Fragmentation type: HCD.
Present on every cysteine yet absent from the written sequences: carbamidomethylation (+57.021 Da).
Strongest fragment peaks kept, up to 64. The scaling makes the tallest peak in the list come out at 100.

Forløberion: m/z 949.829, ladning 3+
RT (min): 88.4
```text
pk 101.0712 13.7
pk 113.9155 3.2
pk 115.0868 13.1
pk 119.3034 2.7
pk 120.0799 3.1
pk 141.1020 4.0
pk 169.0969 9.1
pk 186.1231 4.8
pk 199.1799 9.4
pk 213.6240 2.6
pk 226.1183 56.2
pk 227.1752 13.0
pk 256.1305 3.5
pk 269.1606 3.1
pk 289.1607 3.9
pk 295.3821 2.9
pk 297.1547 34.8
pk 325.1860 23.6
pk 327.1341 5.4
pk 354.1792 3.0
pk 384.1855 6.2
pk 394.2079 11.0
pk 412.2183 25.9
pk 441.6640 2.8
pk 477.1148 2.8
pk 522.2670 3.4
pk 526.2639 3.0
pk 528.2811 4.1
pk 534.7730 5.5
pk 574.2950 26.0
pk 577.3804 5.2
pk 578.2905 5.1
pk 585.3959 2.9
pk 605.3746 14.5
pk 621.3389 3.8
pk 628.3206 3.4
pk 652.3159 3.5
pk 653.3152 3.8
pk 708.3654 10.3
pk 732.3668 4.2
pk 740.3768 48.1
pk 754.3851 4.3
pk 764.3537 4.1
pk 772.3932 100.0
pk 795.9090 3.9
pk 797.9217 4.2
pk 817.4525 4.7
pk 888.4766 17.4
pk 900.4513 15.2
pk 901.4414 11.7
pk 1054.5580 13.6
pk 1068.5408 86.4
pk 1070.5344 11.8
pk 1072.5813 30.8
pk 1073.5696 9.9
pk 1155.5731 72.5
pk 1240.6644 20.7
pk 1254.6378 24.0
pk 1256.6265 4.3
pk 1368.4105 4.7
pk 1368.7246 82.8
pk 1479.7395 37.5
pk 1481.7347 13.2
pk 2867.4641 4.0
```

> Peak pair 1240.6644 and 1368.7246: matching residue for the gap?
The interval measures 128.0602 and matches glutamine (Q), residue mass 128.0586.

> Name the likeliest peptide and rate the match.
ILIQHPDAPSPAQPQVSPAQPTPSTGGR
Assignment confidence: 0.99

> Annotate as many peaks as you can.
y3 (289.16), y6 (574.30), y8 (772.39), y9 (900.45), y11 (1068.54), y11²⁺ (534.77), y12 (1155.57), y12²⁺ (578.29), y13 (1254.64), y15 (1479.74), y15²⁺ (740.38), b2 (227.18), b5 (605.37), b7 (817.45), b10 (1072.58), b12 (1240.66), b13 (1368.72), y8-H2O (754.39), y11-NH3²⁺ (526.26), b10-H2O (1054.56), b10-NH3²⁺ (528.28), a2 (199.18), a5 (577.38), internal AP-CO (141.10), internal AP (169.10), internal QP (226.12), internal APS (256.13), internal PAQ (297.15), internal PQV (325.19), internal QPQ (354.18), internal SPAQ (384.19), internal PAQP (394.21), internal PQVS (412.22), internal PAQPQ (522.27), imm(Q) (101.07)

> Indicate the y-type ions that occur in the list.
y3, y6, y8, y9, y11, y12, y13 and y15.

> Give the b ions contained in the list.
b2, b5, b7, b10, b12 and b13.